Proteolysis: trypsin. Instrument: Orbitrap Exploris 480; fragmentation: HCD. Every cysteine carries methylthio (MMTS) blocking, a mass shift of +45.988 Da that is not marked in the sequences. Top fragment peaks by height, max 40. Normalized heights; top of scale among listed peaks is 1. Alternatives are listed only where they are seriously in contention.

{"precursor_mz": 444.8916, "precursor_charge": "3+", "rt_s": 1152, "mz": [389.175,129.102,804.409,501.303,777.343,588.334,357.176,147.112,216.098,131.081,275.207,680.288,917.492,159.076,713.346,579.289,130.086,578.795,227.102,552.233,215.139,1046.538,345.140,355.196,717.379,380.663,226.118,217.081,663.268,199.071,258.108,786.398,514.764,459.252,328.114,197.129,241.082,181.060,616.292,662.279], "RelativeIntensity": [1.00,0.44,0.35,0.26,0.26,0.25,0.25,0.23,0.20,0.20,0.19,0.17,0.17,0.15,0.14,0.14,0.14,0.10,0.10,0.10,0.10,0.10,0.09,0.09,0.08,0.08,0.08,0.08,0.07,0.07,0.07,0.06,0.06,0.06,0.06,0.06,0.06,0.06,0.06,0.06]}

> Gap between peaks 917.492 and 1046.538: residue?
The two peaks differ by 129.046; this matches glutamate (E), residue mass 129.043.

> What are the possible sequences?
1. ASQELSESPEKK | 0.99

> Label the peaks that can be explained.
* 147.112 = y1 +K
* 275.207 = y2 +K
* 501.303 = y4 +PE
* 588.334 = y5 +S
* 717.379 = y6 +E
* 804.409 = y7 +S
* 917.492 = y8 +L
* 459.252 = y8^2
* 1046.538 = y9 +E
* 159.076 = b2 +AS
* 616.292 = b6
* 129.102 = y1-18
* 130.086 = y1-17
* 786.398 = y7-18
* 514.764 = y9-18^2
* 578.795 = y10-18^2
* 579.289 = y10-17^2
* 131.081 = a2
* 199.071 = internal SE-18
* 216.098 = internal SQ
* 217.081 = internal SE
* 227.102 = internal PE
* 258.108 = internal QE
* 345.140 = internal SQE
* 355.196 = internal PEK

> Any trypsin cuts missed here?
missed=1; after K11.

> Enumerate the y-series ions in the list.
y1, y2, y4, y5, y6, y7, y8 and y9.

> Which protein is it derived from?
Uncharacterized protein (AXG93_4242s1190, A0A176VVQ8), residues 82 to 93.